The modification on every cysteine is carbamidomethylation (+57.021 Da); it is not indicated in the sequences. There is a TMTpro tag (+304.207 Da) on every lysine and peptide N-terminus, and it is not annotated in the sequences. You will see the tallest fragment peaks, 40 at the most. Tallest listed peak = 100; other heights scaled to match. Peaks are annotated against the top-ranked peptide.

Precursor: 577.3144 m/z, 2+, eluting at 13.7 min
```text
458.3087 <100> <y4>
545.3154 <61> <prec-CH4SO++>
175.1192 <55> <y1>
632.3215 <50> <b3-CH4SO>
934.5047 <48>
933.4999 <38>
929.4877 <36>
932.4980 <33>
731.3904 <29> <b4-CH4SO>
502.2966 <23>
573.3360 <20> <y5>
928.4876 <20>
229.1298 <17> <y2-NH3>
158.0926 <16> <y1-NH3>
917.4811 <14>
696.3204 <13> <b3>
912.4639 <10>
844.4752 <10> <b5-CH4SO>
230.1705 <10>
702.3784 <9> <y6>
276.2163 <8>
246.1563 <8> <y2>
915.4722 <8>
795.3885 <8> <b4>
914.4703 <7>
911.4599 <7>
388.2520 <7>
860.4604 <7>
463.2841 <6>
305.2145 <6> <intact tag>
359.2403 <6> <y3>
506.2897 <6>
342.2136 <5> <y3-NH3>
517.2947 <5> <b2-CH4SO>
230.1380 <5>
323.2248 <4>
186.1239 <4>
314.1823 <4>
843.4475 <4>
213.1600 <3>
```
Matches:
1. M[Oxidation]EDVIAR	99%
Formula: C42[13C]7H85N11[15N]2O16S
Precursor error: +0.8 ppm
Matched intensity: 57%
Bond coverage: 6 of 6
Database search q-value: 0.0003
Protein match: Regulator of G-protein signaling 7 (Rgs7, P49803)
Order not fixed by the main ion series: none

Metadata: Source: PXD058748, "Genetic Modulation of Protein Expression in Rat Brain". Sample source (organism): Rattus norvegicus. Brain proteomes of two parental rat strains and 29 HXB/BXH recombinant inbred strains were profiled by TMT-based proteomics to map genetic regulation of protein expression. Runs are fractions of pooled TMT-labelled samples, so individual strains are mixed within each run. Experimental condition: material: whole brain. The proteins were cleaved with trypsin. Data were collected with HCD fragmentation on Orbitrap Fusion.